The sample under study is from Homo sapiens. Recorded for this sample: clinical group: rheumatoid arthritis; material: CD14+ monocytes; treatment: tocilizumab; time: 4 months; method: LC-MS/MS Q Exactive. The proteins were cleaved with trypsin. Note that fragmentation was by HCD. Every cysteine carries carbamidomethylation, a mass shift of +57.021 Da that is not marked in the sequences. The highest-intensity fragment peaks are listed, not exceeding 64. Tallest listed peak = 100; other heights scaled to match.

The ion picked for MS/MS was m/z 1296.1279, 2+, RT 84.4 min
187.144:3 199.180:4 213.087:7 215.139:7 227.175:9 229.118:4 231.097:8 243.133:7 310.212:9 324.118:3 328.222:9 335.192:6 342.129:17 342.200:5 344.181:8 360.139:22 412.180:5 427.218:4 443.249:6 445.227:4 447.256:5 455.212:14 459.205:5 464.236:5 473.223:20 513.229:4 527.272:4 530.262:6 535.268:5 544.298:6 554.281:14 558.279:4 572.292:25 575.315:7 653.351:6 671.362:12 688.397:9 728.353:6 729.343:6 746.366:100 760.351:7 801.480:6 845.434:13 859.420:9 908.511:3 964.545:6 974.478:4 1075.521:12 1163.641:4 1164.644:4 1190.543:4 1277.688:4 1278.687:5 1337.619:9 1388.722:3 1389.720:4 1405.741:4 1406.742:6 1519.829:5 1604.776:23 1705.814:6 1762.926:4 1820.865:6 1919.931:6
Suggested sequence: ETELVVVDTPGIFDTEVPNAETSK as its M+1 isotope
P(correct): 90%
Mods: none
Elemental formula: C113H180N26O43
Calculated mass: 2589.2698 Da
Bonds covered: 17 of 23
Order taken from the database: E1-T2, P10-I12, P18-N19, T22-K24
Peak assignments:
213.087 → b2-18
215.139 → internal EL-28
229.118 → internal EV
231.097 → b2
243.133 → internal EL
335.192 → y3
342.129 → b3-18
342.200 → internal ELV
344.181 → internal TEL
360.139 → b3
412.180 → internal PNAE
427.218 → internal TEVP
443.249 → internal TELV
445.227 → a4
455.212 → b4-18
464.236 → y4
473.223 → b4
513.229 → internal PNAET
530.262 → internal PGIFD
535.268 → y5
544.298 → a5
554.281 → b5-18
572.292 → b5
653.351 → b6-18
671.362 → b6
728.353 → y7-18
729.343 → y7-17
746.366 → y7
845.434 → y8
974.478 → y9
1075.521 → y10
1190.543 → y11
1337.619 → y12
1604.776 → y15
1705.814 → y16
1820.865 → y17
1919.931 → y18